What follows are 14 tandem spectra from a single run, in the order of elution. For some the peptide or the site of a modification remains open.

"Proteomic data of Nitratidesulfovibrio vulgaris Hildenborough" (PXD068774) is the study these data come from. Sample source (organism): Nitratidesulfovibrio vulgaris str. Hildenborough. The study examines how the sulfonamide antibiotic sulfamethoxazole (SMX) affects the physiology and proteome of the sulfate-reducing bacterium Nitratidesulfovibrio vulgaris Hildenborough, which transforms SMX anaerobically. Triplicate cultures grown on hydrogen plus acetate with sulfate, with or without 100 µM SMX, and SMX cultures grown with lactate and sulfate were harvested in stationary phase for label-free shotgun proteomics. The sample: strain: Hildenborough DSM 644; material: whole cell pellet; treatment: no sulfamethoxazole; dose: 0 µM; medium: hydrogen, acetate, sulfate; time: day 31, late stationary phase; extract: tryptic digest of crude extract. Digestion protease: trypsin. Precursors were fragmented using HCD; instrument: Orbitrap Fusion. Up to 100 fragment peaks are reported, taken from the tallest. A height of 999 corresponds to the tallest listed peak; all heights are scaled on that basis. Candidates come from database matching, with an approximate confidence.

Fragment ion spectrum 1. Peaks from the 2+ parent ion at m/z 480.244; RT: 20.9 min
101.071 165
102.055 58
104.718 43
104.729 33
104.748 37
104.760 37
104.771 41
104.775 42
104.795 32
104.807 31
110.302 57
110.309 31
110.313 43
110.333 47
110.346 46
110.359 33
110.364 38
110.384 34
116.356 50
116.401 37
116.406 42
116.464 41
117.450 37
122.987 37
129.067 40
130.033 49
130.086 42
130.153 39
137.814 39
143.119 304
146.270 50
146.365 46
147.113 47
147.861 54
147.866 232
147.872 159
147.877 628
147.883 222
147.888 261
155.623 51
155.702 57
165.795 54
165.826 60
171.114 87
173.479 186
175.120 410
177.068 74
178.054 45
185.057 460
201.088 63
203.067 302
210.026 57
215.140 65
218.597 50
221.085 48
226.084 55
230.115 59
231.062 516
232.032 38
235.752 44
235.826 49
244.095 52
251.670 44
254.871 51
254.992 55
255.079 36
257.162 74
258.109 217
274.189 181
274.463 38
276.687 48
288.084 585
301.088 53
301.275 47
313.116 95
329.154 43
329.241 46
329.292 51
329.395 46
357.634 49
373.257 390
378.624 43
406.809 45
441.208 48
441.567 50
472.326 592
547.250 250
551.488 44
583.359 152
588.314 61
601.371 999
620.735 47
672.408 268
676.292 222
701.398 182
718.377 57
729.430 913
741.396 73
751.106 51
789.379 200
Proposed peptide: DDGAEVVVR (0.99)
PTMs: none
What each peak is:
601.371: y5
729.430: y7
472.326: y4
288.084: b3
231.062: b2
175.120: y1
373.257: y3
203.067: a2
672.408: y6
258.109: internal GAE
274.189: y2
101.071: internal GA-CO
583.359: y5-H2O
257.162: y2-NH3
201.088: internal AE
102.055: immonium E
244.095: internal DGA
129.067: internal GA

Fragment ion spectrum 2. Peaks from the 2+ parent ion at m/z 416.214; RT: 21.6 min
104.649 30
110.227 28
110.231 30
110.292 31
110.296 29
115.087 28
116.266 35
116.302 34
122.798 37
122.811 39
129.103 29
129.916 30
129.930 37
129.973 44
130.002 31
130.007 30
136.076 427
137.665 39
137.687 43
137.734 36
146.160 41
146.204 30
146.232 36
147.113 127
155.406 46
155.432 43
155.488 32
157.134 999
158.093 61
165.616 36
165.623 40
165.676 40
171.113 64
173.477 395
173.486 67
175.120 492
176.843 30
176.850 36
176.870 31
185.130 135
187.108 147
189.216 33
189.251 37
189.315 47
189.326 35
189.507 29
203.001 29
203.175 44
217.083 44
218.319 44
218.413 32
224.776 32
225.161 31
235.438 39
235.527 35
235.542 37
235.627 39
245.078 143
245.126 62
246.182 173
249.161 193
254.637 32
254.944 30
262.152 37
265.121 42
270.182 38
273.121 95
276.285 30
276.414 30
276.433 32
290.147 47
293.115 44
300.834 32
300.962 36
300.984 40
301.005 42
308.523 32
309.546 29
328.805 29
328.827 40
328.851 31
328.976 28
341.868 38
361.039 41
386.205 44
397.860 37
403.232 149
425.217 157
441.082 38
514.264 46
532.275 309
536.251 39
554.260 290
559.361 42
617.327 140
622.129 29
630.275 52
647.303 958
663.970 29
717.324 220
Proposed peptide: AIDELDR (0.98)
PTMs: none
What each peak is:
157.134: a2
647.303: y5
175.120: y1
532.275: y4
403.232: y3
185.130: b2
273.121: y2-NH3
158.093: y1-NH3
630.275: y5-NH3
290.147: y2
514.264: y4-H2O
386.205: y3-NH3

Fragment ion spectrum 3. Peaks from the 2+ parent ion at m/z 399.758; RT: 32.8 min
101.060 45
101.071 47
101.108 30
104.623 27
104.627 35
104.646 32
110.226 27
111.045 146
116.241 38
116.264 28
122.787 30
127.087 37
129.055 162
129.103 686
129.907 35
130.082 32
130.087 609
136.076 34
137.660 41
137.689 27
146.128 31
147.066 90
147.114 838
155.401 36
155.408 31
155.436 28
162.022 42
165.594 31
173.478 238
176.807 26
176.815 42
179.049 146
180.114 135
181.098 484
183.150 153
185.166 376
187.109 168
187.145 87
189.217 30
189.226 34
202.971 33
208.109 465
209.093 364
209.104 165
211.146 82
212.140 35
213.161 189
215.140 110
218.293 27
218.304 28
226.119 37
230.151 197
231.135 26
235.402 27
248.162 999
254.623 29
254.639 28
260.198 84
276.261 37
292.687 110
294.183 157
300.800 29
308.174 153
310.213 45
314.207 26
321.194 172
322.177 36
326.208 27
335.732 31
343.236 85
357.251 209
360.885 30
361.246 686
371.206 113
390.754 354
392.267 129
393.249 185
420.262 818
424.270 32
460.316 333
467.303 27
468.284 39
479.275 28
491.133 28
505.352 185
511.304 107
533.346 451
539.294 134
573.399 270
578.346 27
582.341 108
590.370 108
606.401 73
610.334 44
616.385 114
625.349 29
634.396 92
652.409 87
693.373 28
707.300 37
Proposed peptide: QPLVLTK (0.99)
PTMs: none
What each peak is:
248.162: y2
147.114: y1
420.262: b4-H2O
129.103: y1-H2O
361.246: y3
130.087: y1-NH3
208.109: b2-H2O
533.346: b5-H2O
185.166: internal LV-CO
209.093: b2-NH3
390.754: precursor-H2O^2+
460.316: y4
573.399: y5
230.151: y2-H2O
213.161: internal LV
321.194: b3-H2O
183.150: internal PL-CO
215.140: internal LT
634.396: b6-H2O
652.409: b6
187.145: internal LT-CO
343.236: y3-H2O
211.146: internal PL
101.071: a1
310.213: internal PLV
226.119: b2
322.177: b3-NH3
335.732: y6^2+
101.108: immonium K
231.135: y2-NH3
314.207: internal VLT

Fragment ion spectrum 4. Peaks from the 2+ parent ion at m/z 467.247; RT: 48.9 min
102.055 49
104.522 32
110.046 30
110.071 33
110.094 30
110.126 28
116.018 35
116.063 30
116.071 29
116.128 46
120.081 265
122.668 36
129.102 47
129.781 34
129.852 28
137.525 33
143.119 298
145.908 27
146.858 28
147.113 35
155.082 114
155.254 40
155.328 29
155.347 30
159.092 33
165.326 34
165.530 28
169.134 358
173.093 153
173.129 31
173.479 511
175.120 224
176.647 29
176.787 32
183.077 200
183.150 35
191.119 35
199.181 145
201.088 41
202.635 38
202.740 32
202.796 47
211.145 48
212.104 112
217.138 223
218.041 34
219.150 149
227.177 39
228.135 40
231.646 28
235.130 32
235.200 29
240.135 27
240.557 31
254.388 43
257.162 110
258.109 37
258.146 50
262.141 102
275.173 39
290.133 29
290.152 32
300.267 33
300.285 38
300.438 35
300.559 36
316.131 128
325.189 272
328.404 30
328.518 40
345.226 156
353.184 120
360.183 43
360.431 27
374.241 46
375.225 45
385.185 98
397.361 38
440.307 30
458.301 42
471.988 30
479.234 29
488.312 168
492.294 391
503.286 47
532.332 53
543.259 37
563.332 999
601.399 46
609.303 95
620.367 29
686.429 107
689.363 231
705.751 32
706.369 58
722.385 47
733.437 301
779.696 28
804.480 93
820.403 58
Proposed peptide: LMWEVQK (0.90)
PTMs: none
What each peak is:
689.363: y5
217.138: a2
257.162: y2-H2O
820.403: y6
258.146: y2-NH3
102.055: immonium E
503.286: y4
129.102: y1-H2O
374.241: y3
275.173: y2
147.113: y1
159.092: immonium W
Likely interfering peptide: EAGIAFAVR [z=2] - y1 175.120, b2 201.088, b3 258.109, y3 345.226, y4 492.294, y5 563.332, y7 733.437, y8 804.480

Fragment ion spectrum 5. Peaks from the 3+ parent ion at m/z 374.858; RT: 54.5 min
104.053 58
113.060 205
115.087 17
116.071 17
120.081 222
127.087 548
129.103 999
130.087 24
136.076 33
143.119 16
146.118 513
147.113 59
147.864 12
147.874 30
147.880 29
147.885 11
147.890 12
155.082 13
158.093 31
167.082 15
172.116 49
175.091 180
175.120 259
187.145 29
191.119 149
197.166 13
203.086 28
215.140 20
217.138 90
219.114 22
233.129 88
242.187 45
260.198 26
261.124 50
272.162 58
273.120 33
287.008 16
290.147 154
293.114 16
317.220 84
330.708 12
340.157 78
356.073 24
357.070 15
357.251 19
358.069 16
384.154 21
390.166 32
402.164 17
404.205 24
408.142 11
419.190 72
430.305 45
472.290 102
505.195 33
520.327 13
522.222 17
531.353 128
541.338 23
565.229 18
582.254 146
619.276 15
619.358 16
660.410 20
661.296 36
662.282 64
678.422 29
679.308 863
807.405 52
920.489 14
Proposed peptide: AMLKPYEDR (0.99)
PTMs: none
What each peak is:
679.308: y5
175.120: y1
175.091: a2
290.147: y2
582.254: y4
340.157: y5^2+
419.190: y3
662.282: y5-NH3
104.053: immonium M
807.405: y6
661.296: y5-H2O
136.076: immonium Y
273.120: y2-NH3
505.195: internal PYED
390.166: internal PYE
158.093: y1-NH3
203.086: b2
404.205: y6^2+
565.229: y4-NH3
402.164: y3-NH3
920.489: y7
408.142: internal YED

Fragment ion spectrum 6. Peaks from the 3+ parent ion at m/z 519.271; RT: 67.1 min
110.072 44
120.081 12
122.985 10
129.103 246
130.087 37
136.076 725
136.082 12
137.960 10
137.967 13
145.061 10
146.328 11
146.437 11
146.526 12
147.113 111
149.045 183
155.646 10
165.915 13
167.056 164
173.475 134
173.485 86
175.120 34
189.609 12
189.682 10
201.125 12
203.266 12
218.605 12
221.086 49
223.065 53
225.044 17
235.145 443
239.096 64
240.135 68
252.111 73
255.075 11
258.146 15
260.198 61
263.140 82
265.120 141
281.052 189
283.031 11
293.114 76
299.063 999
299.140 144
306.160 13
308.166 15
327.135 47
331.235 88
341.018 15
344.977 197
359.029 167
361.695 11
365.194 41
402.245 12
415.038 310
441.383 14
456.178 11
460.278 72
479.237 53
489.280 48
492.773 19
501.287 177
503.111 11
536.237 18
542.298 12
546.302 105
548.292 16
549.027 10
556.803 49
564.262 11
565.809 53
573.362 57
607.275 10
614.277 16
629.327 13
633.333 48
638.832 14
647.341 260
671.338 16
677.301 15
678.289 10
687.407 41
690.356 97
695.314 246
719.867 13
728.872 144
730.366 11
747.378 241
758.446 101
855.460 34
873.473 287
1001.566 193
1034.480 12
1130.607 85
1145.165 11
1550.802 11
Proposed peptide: VYYEKDANLEALK (0.99)
PTMs: none
What each peak is:
136.076: immonium Y
235.145: a2
873.473: y8
647.341: y11^2+
129.103: y1-H2O
1001.566: y9
501.287: y9^2+
728.872: y12^2+
147.113: y1
758.446: y7
331.235: y3
1130.607: y10
263.140: b2
460.278: y4
260.198: y2
573.362: y5
565.809: y10^2+
556.803: y10-H2O^2+
687.407: y6
130.087: y1-NH3
855.460: y8-H2O
492.773: y9-NH3^2+
536.237: internal YEKD
638.832: y11-NH3^2+
719.867: y12-H2O^2+
456.178: internal YYE

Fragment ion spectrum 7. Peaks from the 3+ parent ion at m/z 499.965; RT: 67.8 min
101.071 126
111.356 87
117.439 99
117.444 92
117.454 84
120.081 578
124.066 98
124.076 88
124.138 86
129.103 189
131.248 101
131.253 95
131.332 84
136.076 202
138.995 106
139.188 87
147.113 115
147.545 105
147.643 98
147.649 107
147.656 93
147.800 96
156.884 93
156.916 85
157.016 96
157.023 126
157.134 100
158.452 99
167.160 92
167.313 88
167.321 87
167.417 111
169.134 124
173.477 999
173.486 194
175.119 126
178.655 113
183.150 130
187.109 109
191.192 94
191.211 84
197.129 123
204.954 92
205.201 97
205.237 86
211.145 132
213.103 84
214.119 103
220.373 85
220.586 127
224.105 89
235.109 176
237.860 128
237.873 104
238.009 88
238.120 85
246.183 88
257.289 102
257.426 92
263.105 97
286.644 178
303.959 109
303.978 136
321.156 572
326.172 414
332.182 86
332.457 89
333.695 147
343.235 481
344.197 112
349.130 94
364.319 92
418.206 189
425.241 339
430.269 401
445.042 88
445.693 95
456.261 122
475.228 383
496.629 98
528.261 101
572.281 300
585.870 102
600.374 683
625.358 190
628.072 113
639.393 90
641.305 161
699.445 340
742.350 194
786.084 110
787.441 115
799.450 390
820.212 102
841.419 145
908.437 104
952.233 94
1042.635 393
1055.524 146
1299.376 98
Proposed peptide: VNNKPVFVVASPVK (0.99)
PTMs: none
What each peak is:
600.374: y6
120.081: immonium F
343.235: y3
430.269: y4
1042.635: y10
799.450: b7
699.445: y7
129.103: y1-H2O
456.261: b4
147.113: y1
344.197: internal PVF
214.119: b2
585.870: y11^2+
246.183: y2

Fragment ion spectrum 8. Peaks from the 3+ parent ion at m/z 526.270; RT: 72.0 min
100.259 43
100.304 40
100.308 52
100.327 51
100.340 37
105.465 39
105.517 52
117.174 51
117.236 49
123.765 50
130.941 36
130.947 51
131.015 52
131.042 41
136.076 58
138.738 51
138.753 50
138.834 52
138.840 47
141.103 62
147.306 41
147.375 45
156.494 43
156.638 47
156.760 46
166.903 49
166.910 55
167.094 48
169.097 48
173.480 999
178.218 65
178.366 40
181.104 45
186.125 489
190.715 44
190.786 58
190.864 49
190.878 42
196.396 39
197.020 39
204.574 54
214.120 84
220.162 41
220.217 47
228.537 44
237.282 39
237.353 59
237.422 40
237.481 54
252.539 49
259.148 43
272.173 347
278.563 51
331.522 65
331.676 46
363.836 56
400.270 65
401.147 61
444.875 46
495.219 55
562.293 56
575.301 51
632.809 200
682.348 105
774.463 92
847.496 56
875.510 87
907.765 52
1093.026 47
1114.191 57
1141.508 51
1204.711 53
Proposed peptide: NVVDNC[Carbamidomethyl]TNFLKPR (0.99)
PTMs: carbamidomethylation on C6
What each peak is:
186.125: a2
272.173: y2
632.809: y10^2+
682.348: y11^2+
774.463: y6
875.510: y7
214.120: b2
400.270: y3
575.301: y9^2+

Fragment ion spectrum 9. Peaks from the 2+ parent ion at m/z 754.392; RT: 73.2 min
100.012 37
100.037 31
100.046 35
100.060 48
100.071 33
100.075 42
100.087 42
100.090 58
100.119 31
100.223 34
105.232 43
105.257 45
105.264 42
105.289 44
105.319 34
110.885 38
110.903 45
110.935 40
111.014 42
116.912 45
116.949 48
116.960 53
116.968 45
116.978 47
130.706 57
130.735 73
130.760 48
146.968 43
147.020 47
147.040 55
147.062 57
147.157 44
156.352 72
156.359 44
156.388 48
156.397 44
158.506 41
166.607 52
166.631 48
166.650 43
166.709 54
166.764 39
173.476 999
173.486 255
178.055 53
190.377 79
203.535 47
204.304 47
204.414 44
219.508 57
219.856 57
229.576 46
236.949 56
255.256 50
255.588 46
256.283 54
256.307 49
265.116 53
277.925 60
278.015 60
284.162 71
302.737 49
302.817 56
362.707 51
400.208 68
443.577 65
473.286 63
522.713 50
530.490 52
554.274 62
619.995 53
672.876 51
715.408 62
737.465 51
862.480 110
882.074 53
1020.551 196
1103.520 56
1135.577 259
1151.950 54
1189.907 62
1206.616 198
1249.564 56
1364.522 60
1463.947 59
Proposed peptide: TSLADGTFLEANLR (0.90)
PTMs: none
What each peak is:
1135.577: y10
1206.616: y11
1020.551: y9
862.480: y7
284.162: b3-H2O
473.286: y4
715.408: y6

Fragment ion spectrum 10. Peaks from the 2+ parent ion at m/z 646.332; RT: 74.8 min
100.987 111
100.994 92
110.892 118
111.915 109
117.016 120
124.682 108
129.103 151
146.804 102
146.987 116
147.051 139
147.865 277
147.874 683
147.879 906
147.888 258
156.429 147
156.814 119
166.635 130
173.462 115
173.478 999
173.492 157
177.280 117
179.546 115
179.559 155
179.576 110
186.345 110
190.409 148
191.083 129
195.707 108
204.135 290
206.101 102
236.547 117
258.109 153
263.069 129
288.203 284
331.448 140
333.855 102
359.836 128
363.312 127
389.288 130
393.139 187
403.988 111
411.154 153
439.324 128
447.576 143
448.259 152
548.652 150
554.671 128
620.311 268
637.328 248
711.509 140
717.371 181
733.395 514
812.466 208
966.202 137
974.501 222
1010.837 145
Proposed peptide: QETSIIGDMLGK (0.90)
PTMs: none
What each peak is:
733.395: y7
204.135: y2
620.311: y6
637.328: precursor-H2O^2+
258.109: b2
448.259: y4
129.103: y1-H2O

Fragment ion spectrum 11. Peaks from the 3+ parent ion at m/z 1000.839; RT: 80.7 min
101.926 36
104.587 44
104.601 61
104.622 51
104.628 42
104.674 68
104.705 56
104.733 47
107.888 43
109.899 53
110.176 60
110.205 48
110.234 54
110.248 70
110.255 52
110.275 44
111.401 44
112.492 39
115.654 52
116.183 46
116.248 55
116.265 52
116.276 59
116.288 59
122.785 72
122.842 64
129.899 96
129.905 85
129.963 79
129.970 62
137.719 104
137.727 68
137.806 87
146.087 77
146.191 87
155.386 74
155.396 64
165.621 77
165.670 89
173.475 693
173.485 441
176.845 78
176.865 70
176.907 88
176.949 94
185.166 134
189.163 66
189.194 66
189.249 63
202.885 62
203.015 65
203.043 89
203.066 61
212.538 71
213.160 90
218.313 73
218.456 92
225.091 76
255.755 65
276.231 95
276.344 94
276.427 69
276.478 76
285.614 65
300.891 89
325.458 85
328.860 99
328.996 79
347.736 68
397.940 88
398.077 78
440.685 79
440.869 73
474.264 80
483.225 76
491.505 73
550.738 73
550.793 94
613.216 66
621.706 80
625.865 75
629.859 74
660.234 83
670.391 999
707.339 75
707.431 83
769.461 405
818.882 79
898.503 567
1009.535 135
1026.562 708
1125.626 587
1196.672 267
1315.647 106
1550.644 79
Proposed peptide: LVSADGGPAVGHEAGDGTNVAVQEVPVAEVR (0.90)
PTMs: none
What each peak is:
670.391: y6
1026.562: y9
1125.626: y10
898.503: y8
769.461: y7
1196.672: y11
1009.535: y9-NH3
185.166: a2
1315.647: y27^2+
213.160: b2
474.264: y4

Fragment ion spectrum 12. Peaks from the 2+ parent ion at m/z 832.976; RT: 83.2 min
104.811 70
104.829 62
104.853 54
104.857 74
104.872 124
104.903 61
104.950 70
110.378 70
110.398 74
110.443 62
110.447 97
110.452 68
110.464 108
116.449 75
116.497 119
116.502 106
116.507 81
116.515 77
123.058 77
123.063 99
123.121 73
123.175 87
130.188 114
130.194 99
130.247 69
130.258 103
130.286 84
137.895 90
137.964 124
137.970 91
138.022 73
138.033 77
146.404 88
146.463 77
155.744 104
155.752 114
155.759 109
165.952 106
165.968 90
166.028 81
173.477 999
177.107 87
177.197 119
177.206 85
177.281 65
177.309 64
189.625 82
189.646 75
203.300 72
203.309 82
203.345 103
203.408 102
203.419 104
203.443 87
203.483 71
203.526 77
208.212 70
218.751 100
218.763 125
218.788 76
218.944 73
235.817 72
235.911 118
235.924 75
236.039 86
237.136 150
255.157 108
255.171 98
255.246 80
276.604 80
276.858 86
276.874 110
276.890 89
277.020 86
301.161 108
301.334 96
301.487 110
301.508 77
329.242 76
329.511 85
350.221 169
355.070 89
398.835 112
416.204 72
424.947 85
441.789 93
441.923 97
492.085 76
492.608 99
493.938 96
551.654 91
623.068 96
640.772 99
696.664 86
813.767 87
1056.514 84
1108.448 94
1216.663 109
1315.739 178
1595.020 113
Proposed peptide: VHIVTGAVTSAQNIVR (0.60) / something unlisted (0.40)
What each peak is:
1315.739: y13
350.221: b3
237.136: b2
1216.663: y12

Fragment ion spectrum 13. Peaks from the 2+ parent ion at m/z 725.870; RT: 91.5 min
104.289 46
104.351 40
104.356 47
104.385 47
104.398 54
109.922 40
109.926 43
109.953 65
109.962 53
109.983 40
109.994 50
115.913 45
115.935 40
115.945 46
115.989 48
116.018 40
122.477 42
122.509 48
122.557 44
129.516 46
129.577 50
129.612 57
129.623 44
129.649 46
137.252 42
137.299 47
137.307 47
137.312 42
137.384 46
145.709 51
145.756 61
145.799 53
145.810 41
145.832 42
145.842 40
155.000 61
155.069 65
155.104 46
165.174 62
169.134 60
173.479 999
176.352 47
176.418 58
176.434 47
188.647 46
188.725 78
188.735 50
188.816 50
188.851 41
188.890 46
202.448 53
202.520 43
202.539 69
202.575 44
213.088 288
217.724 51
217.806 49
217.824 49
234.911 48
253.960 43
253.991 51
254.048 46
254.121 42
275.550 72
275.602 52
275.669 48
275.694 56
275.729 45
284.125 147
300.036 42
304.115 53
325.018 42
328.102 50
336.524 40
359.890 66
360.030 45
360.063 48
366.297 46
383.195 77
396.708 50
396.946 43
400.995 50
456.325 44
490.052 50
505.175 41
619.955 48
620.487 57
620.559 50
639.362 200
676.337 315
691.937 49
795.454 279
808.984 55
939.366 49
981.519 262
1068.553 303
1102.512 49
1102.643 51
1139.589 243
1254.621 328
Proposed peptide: VPDASGEGVLFGFR (0.99)
PTMs: none
What each peak is:
1254.621: y12
676.337: y13^2+
1068.553: y10
795.454: y7
981.519: y9
1139.589: y11
639.362: y5
284.125: internal PDA
383.195: b4
169.134: a2

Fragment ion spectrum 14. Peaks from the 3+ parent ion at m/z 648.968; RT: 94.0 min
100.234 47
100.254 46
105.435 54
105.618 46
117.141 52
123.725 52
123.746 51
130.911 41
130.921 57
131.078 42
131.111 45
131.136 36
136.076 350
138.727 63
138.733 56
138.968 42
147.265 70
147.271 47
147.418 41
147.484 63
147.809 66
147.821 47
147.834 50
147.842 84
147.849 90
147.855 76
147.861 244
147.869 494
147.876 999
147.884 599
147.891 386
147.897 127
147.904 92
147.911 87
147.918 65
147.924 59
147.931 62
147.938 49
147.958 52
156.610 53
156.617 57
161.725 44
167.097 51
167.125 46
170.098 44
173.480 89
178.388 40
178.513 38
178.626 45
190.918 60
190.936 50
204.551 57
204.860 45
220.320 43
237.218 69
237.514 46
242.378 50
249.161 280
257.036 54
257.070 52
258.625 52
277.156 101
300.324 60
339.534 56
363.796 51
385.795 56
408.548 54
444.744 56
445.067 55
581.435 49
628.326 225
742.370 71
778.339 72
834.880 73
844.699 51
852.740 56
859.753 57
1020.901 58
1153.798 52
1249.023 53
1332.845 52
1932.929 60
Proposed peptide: YLLLC[Carbamidomethyl]NHC[Carbamidomethyl]ENPPC[Carbamidomethyl]VR (0.90)
PTMs: carbamidomethylation on C5, carbamidomethylation on C8 and carbamidomethylation on C13
What each peak is:
136.076: immonium Y
249.161: a2
628.326: y5
277.156: b2
834.880: y13^2+
778.339: y12^2+
742.370: y6